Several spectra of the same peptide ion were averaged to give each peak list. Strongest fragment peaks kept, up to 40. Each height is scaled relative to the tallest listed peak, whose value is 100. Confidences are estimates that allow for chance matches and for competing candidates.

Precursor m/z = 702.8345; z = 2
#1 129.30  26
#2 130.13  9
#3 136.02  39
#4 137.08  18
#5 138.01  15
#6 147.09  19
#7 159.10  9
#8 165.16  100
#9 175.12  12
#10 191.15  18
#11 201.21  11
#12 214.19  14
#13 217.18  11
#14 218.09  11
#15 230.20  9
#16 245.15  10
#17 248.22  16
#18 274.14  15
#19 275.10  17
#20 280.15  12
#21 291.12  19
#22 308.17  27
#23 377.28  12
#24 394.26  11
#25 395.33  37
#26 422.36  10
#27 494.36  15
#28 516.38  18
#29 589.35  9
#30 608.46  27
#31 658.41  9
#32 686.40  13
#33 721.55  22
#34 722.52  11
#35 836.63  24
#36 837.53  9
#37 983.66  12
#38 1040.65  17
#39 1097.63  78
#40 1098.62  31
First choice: FC[Carbamidomethyl]GGFDINVFTK
Confidence: 99%
Formula: C65H93N15O18S
Identified fragments: 147.09 is y1; 248.22 is y2; 395.33 is y3; 494.36 is y4; 608.46 is y5; 721.55 is y6; 836.63 is y7; 983.66 is y8; 1040.65 is y9; 1097.63 is y10; 308.17 is b2; 422.36 is b4; 230.20 is y2-H2O; 377.28 is y3-H2O; 280.15 is a2; 394.26 is a4; 722.52 is y6 13C; 837.53 is y7 13C; 1098.62 is y10 13C

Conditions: In terms of species, the sample is from Zea mays. The experiment used HCD for fragmentation. Fragments were measured at unit resolution, so match them within 0.5 m/z.